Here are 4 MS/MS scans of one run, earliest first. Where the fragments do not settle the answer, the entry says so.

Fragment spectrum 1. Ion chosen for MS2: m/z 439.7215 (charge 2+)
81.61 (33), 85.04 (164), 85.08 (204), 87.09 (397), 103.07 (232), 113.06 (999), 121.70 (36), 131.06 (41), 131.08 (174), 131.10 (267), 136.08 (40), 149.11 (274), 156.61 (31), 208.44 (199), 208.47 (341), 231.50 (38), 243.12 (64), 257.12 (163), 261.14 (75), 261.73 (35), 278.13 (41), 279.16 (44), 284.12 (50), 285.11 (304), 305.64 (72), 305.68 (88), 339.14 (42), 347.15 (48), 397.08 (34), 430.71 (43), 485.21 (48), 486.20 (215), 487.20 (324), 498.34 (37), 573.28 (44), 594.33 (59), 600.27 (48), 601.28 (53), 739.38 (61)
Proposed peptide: no peptide assigned
Observed mass: 877.428 Da

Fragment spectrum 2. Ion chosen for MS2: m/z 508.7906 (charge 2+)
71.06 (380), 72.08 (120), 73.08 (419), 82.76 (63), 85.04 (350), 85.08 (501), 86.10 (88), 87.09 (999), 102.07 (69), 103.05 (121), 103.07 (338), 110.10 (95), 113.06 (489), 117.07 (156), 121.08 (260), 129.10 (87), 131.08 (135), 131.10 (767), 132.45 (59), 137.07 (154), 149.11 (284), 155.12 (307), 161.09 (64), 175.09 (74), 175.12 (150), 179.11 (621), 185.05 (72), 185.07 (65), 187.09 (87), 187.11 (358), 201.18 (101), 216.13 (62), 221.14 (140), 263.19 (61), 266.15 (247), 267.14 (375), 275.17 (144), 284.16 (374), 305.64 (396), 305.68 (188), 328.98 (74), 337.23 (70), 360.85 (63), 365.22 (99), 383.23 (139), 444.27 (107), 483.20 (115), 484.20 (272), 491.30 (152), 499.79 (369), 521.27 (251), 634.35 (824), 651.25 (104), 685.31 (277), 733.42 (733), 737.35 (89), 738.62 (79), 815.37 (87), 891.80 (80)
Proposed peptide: unknown
Observed mass: 1015.567 Da

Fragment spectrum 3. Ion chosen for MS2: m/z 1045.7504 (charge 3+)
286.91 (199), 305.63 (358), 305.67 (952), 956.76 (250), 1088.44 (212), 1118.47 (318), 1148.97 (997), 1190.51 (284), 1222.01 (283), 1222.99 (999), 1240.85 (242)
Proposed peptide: unknown
Observed mass: 3134.229 Da

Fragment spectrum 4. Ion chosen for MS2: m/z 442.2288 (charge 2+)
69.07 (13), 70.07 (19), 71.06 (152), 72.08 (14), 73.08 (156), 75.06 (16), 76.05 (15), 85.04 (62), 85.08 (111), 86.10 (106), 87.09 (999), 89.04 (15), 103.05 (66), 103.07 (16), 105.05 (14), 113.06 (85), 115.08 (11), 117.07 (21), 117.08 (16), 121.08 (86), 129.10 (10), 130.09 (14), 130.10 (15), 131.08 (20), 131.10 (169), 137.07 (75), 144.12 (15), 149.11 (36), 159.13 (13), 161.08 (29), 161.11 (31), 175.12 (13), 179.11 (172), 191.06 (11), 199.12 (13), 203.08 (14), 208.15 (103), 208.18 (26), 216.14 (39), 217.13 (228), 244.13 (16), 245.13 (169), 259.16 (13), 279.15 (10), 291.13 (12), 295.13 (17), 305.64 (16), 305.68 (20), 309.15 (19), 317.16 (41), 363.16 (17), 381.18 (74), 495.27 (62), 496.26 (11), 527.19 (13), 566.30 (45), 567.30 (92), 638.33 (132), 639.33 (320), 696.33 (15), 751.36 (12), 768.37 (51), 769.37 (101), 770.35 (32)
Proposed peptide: none found
Observed mass: 882.443 Da

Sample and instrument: The sample was obtained from Anopheles gambiae str. PEST. Atria dissected in ammonium bicarbonate, split into supernatant and pellet; RapiGest, DTT/iodoacetamide, trypsin digestion, MCX SPE; 180-min nanoLC-MS/MS DDA on C12 column, Q Exactive HF; two analytical replicates; NSAF quantification. The sample: material: female atrium (lower reproductive tract); treatment: none (virgin female); extract: pellet (insoluble fraction). The protease used was trypsin. Which instrument and fragmentation? Q Exactive HF and HCD.